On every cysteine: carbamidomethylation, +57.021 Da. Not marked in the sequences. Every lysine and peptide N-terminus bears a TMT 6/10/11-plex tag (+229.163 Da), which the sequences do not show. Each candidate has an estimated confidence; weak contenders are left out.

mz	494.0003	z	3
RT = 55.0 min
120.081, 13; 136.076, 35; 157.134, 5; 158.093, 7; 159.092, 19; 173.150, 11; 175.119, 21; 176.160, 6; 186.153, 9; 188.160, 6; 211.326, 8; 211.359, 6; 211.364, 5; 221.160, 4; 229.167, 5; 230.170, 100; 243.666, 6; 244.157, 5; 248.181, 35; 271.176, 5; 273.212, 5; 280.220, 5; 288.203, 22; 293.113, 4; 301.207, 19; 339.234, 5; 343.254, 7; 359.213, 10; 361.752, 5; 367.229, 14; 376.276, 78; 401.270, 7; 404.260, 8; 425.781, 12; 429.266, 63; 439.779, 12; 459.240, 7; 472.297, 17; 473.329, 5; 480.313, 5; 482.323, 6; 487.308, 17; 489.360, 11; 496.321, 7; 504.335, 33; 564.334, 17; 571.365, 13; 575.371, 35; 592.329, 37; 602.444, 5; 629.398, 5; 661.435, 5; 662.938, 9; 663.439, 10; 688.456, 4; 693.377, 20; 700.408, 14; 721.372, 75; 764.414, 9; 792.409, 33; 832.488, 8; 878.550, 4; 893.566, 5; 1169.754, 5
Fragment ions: y1 +K 376.276; y2 +L 489.360; y3 +L 602.444; y6 +YGA 893.566; b3^2+ +KYG 404.260; b4 +A 878.550; b4^2+ 439.779; b5^2+ +L 496.321; Y immonium 136.076; tag ion 230.170
ID: KYGALLK - firm
Chemical formula: C62[13C]12H125N12[15N]3O15
Calculated mass: 1478.9793 Da
Precursor error: -0.2 ppm
Share of listed intensity explained: 26%
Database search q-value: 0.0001
From protein: Dimethylglycine dehydrogenase, mitochondrial (Dmgdh, Q9DBT9)
Protein positions: 201-207
Organism: Mus musculus
Precursor neutral mass: 1478.979 Da
Likely co-fragmented peptide: AQYEALAQK, 3+, precursor 493.96. Ions: b2 429.266; y2 504.335; y3 575.371; b3 592.329; y4 688.456; b4 721.372; b5 792.409

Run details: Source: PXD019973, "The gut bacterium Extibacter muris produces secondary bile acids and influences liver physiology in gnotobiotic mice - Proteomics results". The origin of the sample is Mus musculus. Conditions of this sample: material: liver. Cleaved with trypsin. Mass spectrometer used: Q Exactive HF.